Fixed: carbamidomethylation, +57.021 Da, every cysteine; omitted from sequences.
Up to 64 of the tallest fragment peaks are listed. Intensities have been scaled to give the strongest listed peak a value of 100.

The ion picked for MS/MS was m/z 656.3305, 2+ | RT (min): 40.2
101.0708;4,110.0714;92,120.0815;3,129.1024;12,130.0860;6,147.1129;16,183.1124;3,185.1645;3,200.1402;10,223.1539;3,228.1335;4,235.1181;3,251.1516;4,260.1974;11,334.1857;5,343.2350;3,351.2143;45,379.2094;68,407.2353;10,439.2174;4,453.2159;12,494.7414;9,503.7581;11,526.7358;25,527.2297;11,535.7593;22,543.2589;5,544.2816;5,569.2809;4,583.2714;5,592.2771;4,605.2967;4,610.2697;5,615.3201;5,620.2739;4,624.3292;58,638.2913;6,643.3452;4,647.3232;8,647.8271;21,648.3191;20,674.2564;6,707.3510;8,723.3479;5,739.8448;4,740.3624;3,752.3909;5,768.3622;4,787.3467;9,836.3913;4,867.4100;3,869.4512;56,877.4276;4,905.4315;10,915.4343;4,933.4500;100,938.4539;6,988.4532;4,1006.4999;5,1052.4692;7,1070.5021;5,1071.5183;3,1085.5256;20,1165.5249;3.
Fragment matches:
- 101.0708: a2
- 110.0714: immonium H
- 129.1024: y1-H2O
- 130.0860: y1-NH3
- 147.1129: y1
- 223.1539: int. IH-CO
- 235.1181: int. HP
- 251.1516: int. IH
- 260.1974: y2
- 343.2350: y3-CH4SO
- 351.2143: a4
- 379.2094: b4
- 407.2353: y3
- 453.2159: b8++
- 503.7581: y8-CH4SO++
- 526.7358: b9++
- 535.7593: y8++
- 544.2816: y4
- 583.2714: b10++
- 605.2967: b6
- 624.3292: p-CH4SO++
- 647.3232: p-H2O++
- 647.8271: p-NH3++
- 674.2564: int. PEYHM(+15.99)
- 707.3510: y5
- 768.3622: b7
- 787.3467: int. PEYHM(+15.99)I
- 836.3913: y6
- 869.4512: y7-CH4SO
- 877.4276: a8
- 905.4315: b8
- 915.4343: y7-H2O
- 933.4500: y7
- 1052.4692: b9
- 1070.5021: y8
- 1165.5249: b10
First choice: AGIHPEYHM(+15.99)IK
Conf.: 99%
Modifications: oxidation on M9 | Calculated monoisotopic mass: 1310.6441 Da | Precursor error: +1.8 ppm | Explained intensity: 80% | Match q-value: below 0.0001 | Protein match: Large ribosomal subunit protein bL31 (rpmE, Q1MC25) | Precursor neutral mass: 1310.646 Da | Stretches of unproven order: A1-I3

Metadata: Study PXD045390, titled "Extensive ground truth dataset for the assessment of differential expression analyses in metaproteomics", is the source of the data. Proteins were cut into peptides with trypsin. Instrument and fragmentation method: Orbitrap Exploris 480, HCD.